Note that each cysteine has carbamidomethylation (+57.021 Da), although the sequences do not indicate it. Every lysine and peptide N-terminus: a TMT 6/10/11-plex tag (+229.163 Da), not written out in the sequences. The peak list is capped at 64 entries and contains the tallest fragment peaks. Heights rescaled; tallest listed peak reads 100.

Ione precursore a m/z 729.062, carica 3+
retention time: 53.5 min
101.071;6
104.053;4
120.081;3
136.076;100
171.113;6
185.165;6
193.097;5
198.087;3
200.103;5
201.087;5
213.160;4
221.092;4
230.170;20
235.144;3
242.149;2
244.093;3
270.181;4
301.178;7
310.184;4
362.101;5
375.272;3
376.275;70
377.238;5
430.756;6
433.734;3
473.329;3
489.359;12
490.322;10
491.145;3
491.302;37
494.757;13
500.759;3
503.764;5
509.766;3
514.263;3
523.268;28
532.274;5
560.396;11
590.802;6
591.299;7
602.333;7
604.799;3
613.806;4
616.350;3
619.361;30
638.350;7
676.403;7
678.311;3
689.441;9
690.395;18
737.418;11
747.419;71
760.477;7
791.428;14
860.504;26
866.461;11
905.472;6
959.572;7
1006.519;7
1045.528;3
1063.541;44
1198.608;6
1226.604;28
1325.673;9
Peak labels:
mz,ion
136.08,Y immonium
747.42,y5
376.28,y1
1063.54,b7
491.30,y2
619.36,y3
1226.60,b8
860.50,y6
230.17,cleaved tag
690.40,y4
791.43,b4
490.32,b2
1325.67,b9
602.33,y3-NH3
959.57,y7
676.40,b3
1006.52,b6
301.18,y3-H2O++
430.76,y6++
1198.61,a8
905.47,b5
171.11,internal LG
185.17,internal VL-CO
101.07,Q immonium
193.10,internal GY-CO
200.10,internal AQ
377.24,b1
270.18,internal VLG
213.16,internal VL
310.18,y3++
221.09,internal GY
120.08,F immonium
244.09,internal QD
1045.53,b7-H2O
242.15,internal LGA
Peptide call: FLWDNTGYVLGAQDK
Confidence: confident, 99%
Matched intensity: 76%
Cleavages seen: 14 of 14
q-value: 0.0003
From protein: Type I-C CRISPR-associated protein Cas8c/Csd1 (cas8c, A0ABX6NI11)
Location: 89-103
Taxon: Oceanidesulfovibrio marinus
Measured neutral mass: 2184.164 Da
Order taken from the database: none

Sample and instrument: The sample under study is from Oceanidesulfovibrio marinus. Digestion was done with trypsin. The mass spectrometer used was Q Exactive Plus, with HCD as the fragmentation method.